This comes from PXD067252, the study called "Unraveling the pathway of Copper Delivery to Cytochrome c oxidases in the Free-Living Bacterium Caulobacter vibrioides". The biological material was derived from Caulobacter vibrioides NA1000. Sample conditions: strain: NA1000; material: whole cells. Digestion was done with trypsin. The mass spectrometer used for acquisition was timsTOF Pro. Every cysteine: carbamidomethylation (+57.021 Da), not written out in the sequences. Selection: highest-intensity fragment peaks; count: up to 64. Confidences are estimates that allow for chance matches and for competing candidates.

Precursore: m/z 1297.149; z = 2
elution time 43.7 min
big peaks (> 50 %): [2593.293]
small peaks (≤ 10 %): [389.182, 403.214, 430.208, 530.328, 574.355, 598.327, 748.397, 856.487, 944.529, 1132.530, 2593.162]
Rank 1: IPGGAFTLVDESYNANPVSMQAALK (prob. 60%); alternatively something unlisted (prob. 40%)
Peak labels: 530.328 y5+; 748.397 y7+; 856.487 b9+; 944.529 y9+; 2593.293 precursor+